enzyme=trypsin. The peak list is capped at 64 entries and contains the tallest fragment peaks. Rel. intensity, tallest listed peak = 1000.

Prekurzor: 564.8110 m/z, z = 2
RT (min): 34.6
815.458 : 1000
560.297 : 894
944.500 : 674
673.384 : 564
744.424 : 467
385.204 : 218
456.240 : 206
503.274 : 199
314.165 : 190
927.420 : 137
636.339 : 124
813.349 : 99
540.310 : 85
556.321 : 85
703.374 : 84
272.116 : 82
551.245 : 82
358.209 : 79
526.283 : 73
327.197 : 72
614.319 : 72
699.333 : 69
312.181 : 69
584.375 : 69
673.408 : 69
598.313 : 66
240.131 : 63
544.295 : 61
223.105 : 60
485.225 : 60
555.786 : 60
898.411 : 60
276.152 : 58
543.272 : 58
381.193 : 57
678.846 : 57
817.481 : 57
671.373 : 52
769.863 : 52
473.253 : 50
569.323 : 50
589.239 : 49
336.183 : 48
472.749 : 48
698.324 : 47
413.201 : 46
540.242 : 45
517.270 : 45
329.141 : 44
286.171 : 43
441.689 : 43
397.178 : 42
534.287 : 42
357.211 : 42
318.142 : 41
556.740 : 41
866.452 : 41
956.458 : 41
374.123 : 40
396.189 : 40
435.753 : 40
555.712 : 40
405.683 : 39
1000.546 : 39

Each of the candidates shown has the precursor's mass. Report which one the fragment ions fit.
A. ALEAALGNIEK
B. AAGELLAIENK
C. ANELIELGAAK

Choice A, ALEAALGNIEK.

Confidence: 99%
What each peak is: y8 (815.458) | y5 (560.297) | y9 (944.500) | y6 (673.384) | y7 (744.424) | b4 (385.204) | b5 (456.240) | y4 (503.274) | b3 (314.165) | y2 (276.152) | y5-NH3 (543.272) | y9^2+ isotope (473.253) | b6 (569.323) | y9^2+ (472.749) | a3 (286.171) | a4 (357.211)